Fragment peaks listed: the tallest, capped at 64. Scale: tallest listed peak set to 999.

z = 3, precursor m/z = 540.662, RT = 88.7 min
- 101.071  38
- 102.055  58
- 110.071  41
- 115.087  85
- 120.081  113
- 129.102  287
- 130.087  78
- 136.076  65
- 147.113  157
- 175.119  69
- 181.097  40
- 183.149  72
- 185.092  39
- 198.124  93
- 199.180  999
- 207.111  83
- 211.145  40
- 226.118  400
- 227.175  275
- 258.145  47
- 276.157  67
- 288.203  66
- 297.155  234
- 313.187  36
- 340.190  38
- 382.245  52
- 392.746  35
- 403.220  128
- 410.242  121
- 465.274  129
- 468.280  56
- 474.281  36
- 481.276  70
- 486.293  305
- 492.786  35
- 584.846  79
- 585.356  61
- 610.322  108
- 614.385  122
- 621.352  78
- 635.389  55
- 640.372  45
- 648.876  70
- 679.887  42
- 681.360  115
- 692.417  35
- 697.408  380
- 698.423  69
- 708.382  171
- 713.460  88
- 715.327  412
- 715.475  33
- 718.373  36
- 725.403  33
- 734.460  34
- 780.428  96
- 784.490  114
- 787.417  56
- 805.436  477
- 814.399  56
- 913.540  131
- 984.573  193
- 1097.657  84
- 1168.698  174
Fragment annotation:
mz,ion
147.113,y1
276.157,y2
486.293,y4
614.385,y5
713.460,y6
784.490,y7
392.746,y7²⁺
913.540,y8
984.573,y9
492.786,y9²⁺
1097.657,y10
1168.698,y11
584.846,y11²⁺
648.876,y12²⁺
697.408,y13²⁺
465.274,y13³⁺
227.175,b2
129.102,y1-H2O
130.087,y1-NH3
258.145,y2-H2O
468.280,y4-H2O
640.372,y12-NH3²⁺
199.180,a2
183.149,internal IP-CO
198.124,internal PQ-CO
211.145,internal IP
226.118,internal PQ
297.155,internal PQA
313.187,internal QAL
340.190,internal PIE
410.242,internal IPQA
481.276,internal PQALA
610.322,internal PQALAE
101.071,imm. Q
102.055,imm. E
Candidates, best first:
- IIPQALAEAVKPIEK (almost certain, 99%)
Modified residues: none | Monoisotopic mass: 1618.9658 Da | Intensity explained: 66% | Backbone bonds with an ion: 12 of 14 | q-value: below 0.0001
Looks chimeric with: KVEENDVPSFLWR, 3+, precursor 540.28. Ions: y1 175.119, y3 474.281, y4 621.352, y5 708.382, b6 715.327, y6 805.436, b7 814.399

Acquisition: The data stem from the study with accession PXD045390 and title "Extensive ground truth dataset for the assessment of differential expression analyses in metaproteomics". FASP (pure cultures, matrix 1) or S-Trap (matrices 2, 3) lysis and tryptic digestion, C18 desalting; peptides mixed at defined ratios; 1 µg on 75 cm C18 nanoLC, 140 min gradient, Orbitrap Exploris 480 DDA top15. The enzyme used for digestion was trypsin. Fragmentation: HCD; instrument: Orbitrap Exploris 480.